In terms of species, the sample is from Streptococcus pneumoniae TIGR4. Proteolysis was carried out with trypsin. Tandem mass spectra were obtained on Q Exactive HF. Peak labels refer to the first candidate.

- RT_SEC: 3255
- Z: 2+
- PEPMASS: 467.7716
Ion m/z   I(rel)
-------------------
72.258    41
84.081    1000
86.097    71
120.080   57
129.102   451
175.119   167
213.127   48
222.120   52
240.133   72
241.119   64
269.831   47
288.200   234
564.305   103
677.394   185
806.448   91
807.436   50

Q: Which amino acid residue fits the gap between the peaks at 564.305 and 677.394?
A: The separation is 113.089, consistent with leucine or isoleucine (L/I) at residue mass 113.084.

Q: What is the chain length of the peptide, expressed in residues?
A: Residue count: 7.

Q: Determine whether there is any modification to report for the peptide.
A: None to report.

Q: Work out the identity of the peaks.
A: 84.081 immonium K-NH3, 288.200 y2, 677.394 y5, 175.119 y1, 564.305 y4, 806.448 y6, 240.133 b2-H2O, 86.097 immonium L/I, 241.119 b2-NH3, 120.080 immonium F

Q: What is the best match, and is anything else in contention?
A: KELFELR 0.99

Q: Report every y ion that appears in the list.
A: y1, y2, y4, y5 and y6.

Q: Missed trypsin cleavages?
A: 1 missed, following K1.

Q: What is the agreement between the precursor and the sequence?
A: A theoretical m/z of 467.7715 puts the error at +0.3 ppm.